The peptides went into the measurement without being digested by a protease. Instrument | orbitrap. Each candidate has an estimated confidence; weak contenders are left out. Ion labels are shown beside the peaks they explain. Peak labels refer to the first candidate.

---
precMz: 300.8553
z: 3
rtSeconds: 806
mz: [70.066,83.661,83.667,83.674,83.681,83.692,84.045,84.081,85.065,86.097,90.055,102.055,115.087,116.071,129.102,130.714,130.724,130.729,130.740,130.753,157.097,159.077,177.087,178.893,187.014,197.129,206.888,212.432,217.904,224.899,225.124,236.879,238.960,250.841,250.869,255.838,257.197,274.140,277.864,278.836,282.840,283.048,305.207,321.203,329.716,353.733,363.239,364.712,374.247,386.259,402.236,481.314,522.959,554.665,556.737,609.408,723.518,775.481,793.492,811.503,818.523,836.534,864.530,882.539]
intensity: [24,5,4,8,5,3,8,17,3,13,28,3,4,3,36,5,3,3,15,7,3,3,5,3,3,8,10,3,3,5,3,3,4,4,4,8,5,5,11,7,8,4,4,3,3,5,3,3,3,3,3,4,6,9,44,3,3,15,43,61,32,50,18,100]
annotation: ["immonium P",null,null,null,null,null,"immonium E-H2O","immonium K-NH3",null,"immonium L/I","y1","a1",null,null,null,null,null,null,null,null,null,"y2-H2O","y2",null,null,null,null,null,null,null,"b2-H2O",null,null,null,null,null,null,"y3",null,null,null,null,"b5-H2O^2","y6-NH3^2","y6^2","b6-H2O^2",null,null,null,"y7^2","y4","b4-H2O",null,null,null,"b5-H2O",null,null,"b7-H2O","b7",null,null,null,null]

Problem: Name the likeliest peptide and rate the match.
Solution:
* ELKKKPSA, 99%

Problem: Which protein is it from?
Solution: CXXC-type zinc finger protein 5 (CXXC5, Q7LFL8), residues 298 to 305.